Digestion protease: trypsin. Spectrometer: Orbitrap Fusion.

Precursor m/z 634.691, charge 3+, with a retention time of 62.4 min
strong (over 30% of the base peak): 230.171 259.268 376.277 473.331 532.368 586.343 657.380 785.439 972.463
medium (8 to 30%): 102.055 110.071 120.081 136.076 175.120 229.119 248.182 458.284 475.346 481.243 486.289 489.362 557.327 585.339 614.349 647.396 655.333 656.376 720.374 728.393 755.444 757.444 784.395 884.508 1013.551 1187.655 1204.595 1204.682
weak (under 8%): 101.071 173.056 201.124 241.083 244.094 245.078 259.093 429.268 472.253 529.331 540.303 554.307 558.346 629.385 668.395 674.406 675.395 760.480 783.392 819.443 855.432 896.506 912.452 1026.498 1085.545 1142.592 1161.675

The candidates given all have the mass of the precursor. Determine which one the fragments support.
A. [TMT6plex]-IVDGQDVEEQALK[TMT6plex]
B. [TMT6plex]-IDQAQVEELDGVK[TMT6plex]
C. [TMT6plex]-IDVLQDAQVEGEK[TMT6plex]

Answer B: [TMT6plex]-IDQAQVEELDGVK[TMT6plex]. Matched b and y ions: 2 for A, 12 for B and 2 for C.

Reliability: confident
Ion assignments: 376.277 y1 | 785.439 b5 | 230.171 whole tag | 657.380 b4 | 586.343 b3 | 532.368 y3 | 647.396 y4 | 884.508 b6 | 458.284 b2 | 102.055 E immonium | 757.444 a5 | 475.346 y2 | 1013.551 b7 | 614.349 y9-H2O++ | 629.385 y4-H2O | 1142.592 b8 | 760.480 y5 | 101.071 Q immonium | 558.346 a3
Further peaks fit a co-eluting peptide: [TMT6plex]-AQGAGNEDIVAIVM[Oxidation]DR (3+), giving 175.120 y1 | 429.268 b2 | 486.289 b3 | 557.327 b4 | 720.374 y6 | 728.393 b6 | 819.443 y7 | 972.463 b8 | 1085.545 b9